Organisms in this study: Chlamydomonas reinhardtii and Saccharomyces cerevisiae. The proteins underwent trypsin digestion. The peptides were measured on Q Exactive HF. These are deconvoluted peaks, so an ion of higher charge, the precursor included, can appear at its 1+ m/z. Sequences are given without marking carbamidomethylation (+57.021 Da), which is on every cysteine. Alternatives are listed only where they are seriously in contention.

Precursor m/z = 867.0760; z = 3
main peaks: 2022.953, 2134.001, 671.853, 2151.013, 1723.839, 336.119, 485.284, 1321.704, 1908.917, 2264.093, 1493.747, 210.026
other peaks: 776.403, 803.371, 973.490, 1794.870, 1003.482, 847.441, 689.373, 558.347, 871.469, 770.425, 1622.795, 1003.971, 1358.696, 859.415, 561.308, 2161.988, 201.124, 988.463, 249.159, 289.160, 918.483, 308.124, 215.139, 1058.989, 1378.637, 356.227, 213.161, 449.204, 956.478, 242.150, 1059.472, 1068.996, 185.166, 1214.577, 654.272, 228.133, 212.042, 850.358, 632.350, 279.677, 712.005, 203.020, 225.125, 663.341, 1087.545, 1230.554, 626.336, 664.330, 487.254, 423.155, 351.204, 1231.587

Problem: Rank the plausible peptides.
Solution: DGYLQNNATEGDAEHITPDNLRR 99%

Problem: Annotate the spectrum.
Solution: 2022.953 y18, 2134.001 y19-NH3, 2151.013 y19, 1723.839 y15, 336.119 b3, 1321.704 y11, 1908.917 y17, 2264.093 y20, 1493.747 y13, 1794.870 y16, 558.347 y4, 871.469 y7, 770.425 y6, 1622.795 y14, 561.308 y9++, 308.124 a3, 215.139 int IT, 449.204 b4, 242.150 int LQ, 228.133 int NL, 279.677 y4++

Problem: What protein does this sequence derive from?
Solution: Acetyl-coenzyme A synthetase 2 (ACS2, P52910, Saccharomyces cerevisiae), residues 583 to 605.

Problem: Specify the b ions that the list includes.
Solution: b3 and b4.

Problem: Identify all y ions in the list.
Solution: y4, y6, y7, y9, y11, y13, y14, y15, y16, y17, y18, y19 and y20.

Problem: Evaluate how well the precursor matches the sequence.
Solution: Calculated m/z 867.0759 implies an error of +0.1 ppm.